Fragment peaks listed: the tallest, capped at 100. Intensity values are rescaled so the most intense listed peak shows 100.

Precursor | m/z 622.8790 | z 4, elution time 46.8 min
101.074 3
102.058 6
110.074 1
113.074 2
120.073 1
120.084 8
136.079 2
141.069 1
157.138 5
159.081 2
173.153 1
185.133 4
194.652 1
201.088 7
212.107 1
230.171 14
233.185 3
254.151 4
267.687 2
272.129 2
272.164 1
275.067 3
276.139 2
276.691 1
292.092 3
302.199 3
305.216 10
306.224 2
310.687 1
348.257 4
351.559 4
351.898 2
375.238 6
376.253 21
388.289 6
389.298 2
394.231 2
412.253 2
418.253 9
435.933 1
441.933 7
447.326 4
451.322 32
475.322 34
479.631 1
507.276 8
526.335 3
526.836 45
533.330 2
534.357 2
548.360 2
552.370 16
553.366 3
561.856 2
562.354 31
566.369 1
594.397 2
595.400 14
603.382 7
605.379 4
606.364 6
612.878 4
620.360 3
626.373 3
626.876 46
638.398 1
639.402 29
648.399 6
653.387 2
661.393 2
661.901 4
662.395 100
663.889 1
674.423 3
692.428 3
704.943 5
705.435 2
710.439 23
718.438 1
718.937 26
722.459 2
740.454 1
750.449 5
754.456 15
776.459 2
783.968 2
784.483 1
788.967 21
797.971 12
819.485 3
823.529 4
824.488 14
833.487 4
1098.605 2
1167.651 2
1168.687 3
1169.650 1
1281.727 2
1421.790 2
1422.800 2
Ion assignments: {"201.088": "int(AE)", "254.151": "int(LAS-H2O)", "272.164": "int(LAS)", "276.691": "y2²⁺", "305.216": "tag ion", "451.322": "y1", "507.276": "b2", "526.836": "b4²⁺", "534.357": "y2-H2O", "552.370": "y2", "562.354": "b5²⁺", "620.360": "b3", "626.876": "b6²⁺", "639.402": "y3", "653.387": "b7-H2O²⁺", "662.395": "b7²⁺", "692.428": "y4-H2O", "710.439": "y4", "718.937": "b8²⁺", "754.456": "b9²⁺", "788.967": "b10-H2O²⁺", "797.971": "b10²⁺", "823.529": "y5", "824.488": "b11-H2O²⁺", "833.487": "b11²⁺"}
Assignment: (tmtpro)-SDLK(tmtpro)AEALASAIASTK(tmtpro) - confident, 99%
PTMs: a TMTpro tag on the N-terminus, a TMTpro tag on K4 and a TMTpro tag on K16; Chemical formula: C91[13C]21H193N21[15N]6O34; Calculated monoisotopic mass: 2487.4730 Da; Mass error: +5.6 ppm; Explained intensity: 61%; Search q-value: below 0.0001; Source protein: Armadillo repeat-containing protein 1 (Armc1, Q9D7A8); Taxon: Mus musculus

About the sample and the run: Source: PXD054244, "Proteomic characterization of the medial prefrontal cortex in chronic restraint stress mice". This sample is of Mus musculus origin. Experimental condition: material: medial prefrontal cortex. The protein sample was treated with trypsin for digestion. What were the spectra measured on? Orbitrap Fusion Lumos.